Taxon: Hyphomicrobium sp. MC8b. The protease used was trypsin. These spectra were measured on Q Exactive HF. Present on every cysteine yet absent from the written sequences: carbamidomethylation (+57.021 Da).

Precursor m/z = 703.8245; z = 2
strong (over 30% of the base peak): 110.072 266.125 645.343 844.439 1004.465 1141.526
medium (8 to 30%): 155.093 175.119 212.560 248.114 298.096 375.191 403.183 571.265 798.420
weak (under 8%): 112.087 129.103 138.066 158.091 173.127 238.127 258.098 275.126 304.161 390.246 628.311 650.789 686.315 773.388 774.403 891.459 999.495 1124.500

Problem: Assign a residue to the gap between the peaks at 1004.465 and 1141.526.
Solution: Gap of 137.061 observed, consistent with residue mass 137.059 for histidine (H).

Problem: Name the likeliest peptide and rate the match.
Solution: AGHHCAQPLMER (prob. 99%)

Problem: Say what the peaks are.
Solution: H immonium (110.072), R-NH3 immonium (112.087), y1-NH3+ (158.091), y1+ (175.119), a3+ (238.127), b3-H2O+ (248.114), b3+ (266.125), int(HH) (275.126), int(HC) (298.096), y2+ (304.161), a4+ (375.191), b4+ (403.183), y9++ (571.265), y5-NH3+ (628.311), y5+ (645.343), y6+ (773.388), y7+ (844.439), y8+ (1004.465), y9-NH3+ (1124.500), y9+ (1141.526)

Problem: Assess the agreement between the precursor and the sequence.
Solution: The theoretical value, m/z 703.8244, yields a relative error of +0.1 ppm.

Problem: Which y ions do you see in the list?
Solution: y1, y2, y5, y6, y7, y8 and y9.